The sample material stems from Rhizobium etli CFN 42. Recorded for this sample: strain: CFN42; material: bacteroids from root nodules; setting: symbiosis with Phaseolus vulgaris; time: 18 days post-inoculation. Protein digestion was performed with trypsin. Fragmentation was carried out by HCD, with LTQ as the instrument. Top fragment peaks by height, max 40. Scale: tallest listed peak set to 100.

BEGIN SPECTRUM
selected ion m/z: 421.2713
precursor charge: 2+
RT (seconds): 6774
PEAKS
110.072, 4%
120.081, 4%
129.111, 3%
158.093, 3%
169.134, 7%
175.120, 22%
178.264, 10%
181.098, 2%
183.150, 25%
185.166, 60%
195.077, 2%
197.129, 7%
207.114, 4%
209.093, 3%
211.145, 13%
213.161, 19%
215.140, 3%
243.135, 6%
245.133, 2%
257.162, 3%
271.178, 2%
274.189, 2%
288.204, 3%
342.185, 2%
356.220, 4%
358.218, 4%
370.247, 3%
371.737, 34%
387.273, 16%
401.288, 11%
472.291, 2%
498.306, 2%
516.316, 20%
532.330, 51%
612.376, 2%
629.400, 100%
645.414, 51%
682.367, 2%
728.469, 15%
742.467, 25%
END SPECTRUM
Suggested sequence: VPLMLIR
Posterior probability: 0.99
Mods: none
Monoisotopic mass: 840.5255 Da
Share of listed intensity explained: 40%
Precursor neutral mass: 840.528 Da
Peak annotations: 158.093: y1-NH3, 169.134: a2, 175.120: y1, 197.129: b2, 271.178: y2-NH3, 288.204: y2, 342.185: int PLM, 358.218: int LML, 371.737: y6++, 401.288: y3, 532.330: y4, 645.414: y5, 742.467: y6
Further peaks fit a co-eluting peptide: LVLELVR [z=2] - 213.161: b2, 274.189: y2, 387.273: y3, 516.316: y4, 629.400: y5, 728.469: y6